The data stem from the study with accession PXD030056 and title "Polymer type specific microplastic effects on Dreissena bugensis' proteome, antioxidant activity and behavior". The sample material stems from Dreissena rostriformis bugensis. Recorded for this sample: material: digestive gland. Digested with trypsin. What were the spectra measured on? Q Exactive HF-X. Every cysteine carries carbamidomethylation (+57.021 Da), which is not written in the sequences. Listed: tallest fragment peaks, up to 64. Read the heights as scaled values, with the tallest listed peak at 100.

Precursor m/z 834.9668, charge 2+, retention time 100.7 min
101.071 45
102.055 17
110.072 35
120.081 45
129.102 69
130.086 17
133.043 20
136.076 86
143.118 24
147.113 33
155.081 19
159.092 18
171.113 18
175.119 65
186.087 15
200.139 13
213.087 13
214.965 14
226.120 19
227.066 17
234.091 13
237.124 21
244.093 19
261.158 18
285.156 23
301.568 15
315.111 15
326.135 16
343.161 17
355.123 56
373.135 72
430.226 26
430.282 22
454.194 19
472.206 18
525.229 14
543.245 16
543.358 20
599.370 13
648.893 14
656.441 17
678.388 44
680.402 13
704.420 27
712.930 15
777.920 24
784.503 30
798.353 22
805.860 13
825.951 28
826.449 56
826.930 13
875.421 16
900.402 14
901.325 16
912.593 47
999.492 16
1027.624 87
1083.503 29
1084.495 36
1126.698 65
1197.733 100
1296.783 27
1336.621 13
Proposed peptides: {"EDQVAVDKQILAAIR": 0.99}
Mods: none
Formula: C72H125N21O24
Calculated mass: 1667.9206 Da
Precursor error: -1.0 ppm
Share of listed intensity explained: 54%
Source protein: Large ribosomal subunit protein eL6 (DPMN_010615, A0A9D4RZ92)
Residues the ladder does not order: E1-D2, A12-I14
Peak labels:
101.071 45 imm Q
102.055 17 a_1+
110.072 35 n/a
120.081 45 n/a
129.102 69 n/a
130.086 17 n/a
133.043 20 n/a
136.076 86 n/a
143.118 24 internal VA-CO
147.113 33 n/a
155.081 19 n/a
159.092 18 n/a
171.113 18 internal VA
175.119 65 y_1+
186.087 15 n/a
200.139 13 n/a
213.087 13 n/a
214.965 14 n/a
226.120 19 n/a
227.066 17 b_2-H2O+
234.091 13 n/a
237.124 21 n/a
244.093 19 internal DQ
261.158 18 n/a
285.156 23 n/a
301.568 15 n/a
315.111 15 n/a
326.135 16 n/a
343.161 17 internal DQV
355.123 56 b_3-H2O+
373.135 72 b_3+
430.226 26 n/a
430.282 22 y_4+
454.194 19 b_4-H2O+
472.206 18 b_4+
525.229 14 b_5-H2O+
543.245 16 b_5+
543.358 20 y_5+
599.370 13 y_11++
648.893 14 y_12++
656.441 17 y_6+
678.388 44 n/a
680.402 13 n/a
704.420 27 y_13-NH3++
712.930 15 y_13++
777.920 24 n/a
784.503 30 y_7+
798.353 22 n/a
805.860 13 n/a
825.951 28 parent-H2O++
826.449 56 parent-NH3++
826.930 13 n/a
875.421 16 n/a
900.402 14 n/a
901.325 16 n/a
912.593 47 y_8+
999.492 16 n/a
1027.624 87 y_9+
1083.503 29 n/a
1084.495 36 n/a
1126.698 65 y_10+
1197.733 100 y_11+
1296.783 27 y_12+
1336.621 13 n/a